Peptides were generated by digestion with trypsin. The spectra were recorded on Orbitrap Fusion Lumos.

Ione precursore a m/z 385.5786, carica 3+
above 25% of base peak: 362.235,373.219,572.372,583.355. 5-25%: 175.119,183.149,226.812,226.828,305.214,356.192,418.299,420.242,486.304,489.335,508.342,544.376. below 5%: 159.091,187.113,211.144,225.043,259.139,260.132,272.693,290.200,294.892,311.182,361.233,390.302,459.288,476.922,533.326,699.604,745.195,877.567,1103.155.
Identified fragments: 362.235: b1, 583.355: y5, 373.219: y3, 572.372: b3, 544.376: a3, 356.192: y3-NH3, 183.149: internal PI-CO, 305.214: cleaved tag, 486.304: y4, 175.119: y1, 211.144: internal PI, 187.113: y3^2, 259.139: y2-NH3, 459.288: b2
Possible identities:
- [TMTpro]-GPIPLPTR: secure
Calculated mass: 1153.7144 Da
Bond coverage: 6 of 7
Organism: Bdellovibrio bacteriovorus
Order taken from the database: P6-T7